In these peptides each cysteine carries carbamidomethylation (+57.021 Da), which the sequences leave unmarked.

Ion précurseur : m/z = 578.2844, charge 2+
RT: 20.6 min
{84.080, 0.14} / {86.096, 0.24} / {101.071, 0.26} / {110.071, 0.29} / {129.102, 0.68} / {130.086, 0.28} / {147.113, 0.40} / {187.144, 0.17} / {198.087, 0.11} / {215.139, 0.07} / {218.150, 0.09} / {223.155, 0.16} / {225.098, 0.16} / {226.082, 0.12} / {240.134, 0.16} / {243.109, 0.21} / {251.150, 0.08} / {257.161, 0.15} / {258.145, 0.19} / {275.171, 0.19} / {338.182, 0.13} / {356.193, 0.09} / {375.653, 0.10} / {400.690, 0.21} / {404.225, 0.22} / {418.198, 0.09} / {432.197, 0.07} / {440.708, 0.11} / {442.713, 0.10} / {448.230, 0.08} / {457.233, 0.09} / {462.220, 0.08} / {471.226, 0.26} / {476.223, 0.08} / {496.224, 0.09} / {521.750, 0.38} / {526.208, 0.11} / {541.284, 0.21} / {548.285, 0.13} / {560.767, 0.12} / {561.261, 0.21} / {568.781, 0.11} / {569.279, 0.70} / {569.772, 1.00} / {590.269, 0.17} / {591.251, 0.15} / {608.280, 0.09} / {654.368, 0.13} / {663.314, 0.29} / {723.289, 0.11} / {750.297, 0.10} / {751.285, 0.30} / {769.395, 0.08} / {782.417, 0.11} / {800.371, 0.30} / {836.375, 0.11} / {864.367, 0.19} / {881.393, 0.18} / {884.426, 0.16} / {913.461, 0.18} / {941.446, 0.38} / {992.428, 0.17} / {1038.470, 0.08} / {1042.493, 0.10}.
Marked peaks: y1 147.113, y2 275.171, y4 548.285, y5 663.314, y6 800.371, y6 2+ 400.690, y7 913.461, y7 2+ 457.233, b2 243.109, b3 356.193, b5 608.280, b7 881.393, y1-H2O 129.102, y1-NH3 130.086, y2-H2O 257.161, y2-NH3 258.145, y7-H2O 2+ 448.230, b2-H2O 225.098, b2-NH3 226.082, b3-H2O 338.182, b4-NH3 476.223, b5-H2O 590.269, b5-NH3 591.251, b6-H2O 750.297, b6-NH3 751.285, b6-H2O 2+ 375.653, b7-NH3 864.367, b7-H2O 2+ 432.197, b8-NH3 992.428, b8-H2O 2+ 496.224, a1 101.071, p-H2O 2+ 569.279, p-NH3 2+ 569.772, int LH-CO 223.155, int LH 251.150, int LHDC 526.208, immonium K-NH3 84.080, immonium L/I 86.096, immonium H 110.071
Peptide candidates:
#1 QNLHDCLQK, 0.99
Mods: only the fixed ones | Chemical formula: C47H78N16O16S | Calculated monoisotopic mass: 1154.5502 Da | Matched intensity: 70% | Protein: CRISPR-associated endonuclease Cas9 (cas9, A0A2M8M9S1) | Residues: 79-87 | Observed mass: 1154.554 Da | Residues the ladder does not order: Q1-N2, C6-L7

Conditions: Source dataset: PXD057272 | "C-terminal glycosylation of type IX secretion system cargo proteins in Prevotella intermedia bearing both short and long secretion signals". Source species: Prevotella intermedia ATCC 25611 = DSM 20706. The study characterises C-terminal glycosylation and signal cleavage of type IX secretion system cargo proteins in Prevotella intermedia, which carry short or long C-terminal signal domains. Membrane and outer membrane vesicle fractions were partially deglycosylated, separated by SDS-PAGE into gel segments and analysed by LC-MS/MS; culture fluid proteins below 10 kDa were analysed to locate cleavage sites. Sample details: strain: ATCC 25611; medium: brain-heart infusion and tryptic soy broth with hemin, vitamin K and cysteine; time: 24 h growth. Digestion protease: trypsin. Data were collected on Orbitrap Fusion Lumos.